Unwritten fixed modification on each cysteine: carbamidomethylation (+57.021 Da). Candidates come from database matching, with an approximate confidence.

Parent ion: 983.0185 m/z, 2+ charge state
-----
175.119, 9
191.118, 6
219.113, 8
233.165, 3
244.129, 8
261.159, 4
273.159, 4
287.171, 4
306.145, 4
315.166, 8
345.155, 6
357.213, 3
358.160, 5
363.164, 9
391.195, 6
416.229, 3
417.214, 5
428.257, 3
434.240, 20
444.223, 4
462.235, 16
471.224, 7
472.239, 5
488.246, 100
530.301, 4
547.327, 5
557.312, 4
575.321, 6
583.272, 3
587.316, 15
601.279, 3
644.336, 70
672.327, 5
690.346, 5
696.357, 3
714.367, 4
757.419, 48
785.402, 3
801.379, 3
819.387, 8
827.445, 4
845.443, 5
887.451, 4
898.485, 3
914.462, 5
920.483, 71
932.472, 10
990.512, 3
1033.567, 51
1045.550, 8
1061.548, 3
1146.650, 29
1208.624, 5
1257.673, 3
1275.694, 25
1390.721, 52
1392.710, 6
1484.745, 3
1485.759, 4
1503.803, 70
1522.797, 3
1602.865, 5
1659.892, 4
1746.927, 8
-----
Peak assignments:
y1 +R	175.119
y3 +SE	391.195
y4 +P	488.246
y5 +V	587.316
y6 +G	644.336
y7 +L	757.419
y8 +Y	920.483
y9 +L	1033.567
y10 +L	1146.650
y11 +E	1275.694
y12 +D	1390.721
y13 +L	1503.803
y14 +V	1602.865
y15 +G	1659.892
y16 +S	1746.927
b2 +FA	219.113
b3 +S	306.145
b4 +G	363.164
b5 +V	462.235
b6 +L	575.321
b7 +D	690.346
b8 +E	819.387
b9 +L	932.472
b10 +L	1045.550
b11 +Y	1208.624
y4-17	471.224
y11-18	1257.673
b4-18	345.155
b5-18	444.223
b6-18	557.312
b8-18	801.379
b9-18	914.462
a2	191.118
a5	434.240
a6	547.327
SGV internal	244.129
ASGV internal	315.166
SGVL internal	357.213
LDE internal	358.160
Best match: FASGVLDELLYLGVPSER
Reliability: 0.99
Also possible: -
Elemental formula: C90H141N21O28 | Monoisotopic mass: 1964.0255 Da | Error: -1.5 ppm | Bonds covered: 15 of 17 | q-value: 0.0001 | Neutral mass: 1964.022 Da

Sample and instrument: The sample derives from Arabidopsis thaliana. The protease here was trypsin. Acquired on Q Exactive HF. Where isotope peaks gave a fragment's charge, it was converted to its singly charged m/z.